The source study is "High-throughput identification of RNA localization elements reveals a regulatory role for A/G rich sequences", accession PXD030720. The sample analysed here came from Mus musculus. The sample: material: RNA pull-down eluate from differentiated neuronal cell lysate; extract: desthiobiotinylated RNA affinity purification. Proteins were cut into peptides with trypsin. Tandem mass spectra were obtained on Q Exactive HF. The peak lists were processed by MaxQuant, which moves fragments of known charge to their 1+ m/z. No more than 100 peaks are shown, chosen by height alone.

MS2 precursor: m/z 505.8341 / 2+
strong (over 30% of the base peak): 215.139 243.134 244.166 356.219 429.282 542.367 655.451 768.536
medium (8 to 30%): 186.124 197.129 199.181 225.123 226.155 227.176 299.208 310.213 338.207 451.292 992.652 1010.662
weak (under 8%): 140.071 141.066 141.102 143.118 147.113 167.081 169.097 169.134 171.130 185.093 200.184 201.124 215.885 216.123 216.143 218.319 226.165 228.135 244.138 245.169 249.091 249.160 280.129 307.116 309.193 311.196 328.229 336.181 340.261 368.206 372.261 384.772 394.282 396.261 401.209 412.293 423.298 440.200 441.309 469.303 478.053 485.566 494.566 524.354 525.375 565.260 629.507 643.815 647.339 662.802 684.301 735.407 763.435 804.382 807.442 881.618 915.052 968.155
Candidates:
  ELILLGKPK	99%
Elemental formula: C48H87N11O12
Theoretical neutral mass: 1009.6536 Da
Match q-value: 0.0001
From protein: Transcription factor A, mitochondrial (Tfam, P40630)
Residues: 147-155
Residues whose order the peaks leave open: none
Fragment matches: y1 +K 147.11; y2 +P 244.17; y3 +K 372.26; y4 +G 429.28; y5 +L 542.37; y6 +L 655.45; y6++ 328.23; y7 +I 768.54; y7++ 384.77; y8 +L 881.62; y8++ 441.31; b2 +EL 243.13; b3 +I 356.22; b4 +L 469.30; y2-H2O 226.16; b2-H2O 225.12; b3-H2O 338.21; b4-H2O 451.29; a2 215.14; p 1010.66; int(GK) 186.12; int(LI-CO) 199.18; int(LI) 227.18; int(LGK) 299.21; int(LIL) 340.26; int(LGKP) 396.26; int(LLGK) 412.29; int(LI-CO) iso1 200.18; a2 iso1 216.14; b2 iso1 244.14; y2 iso1 245.17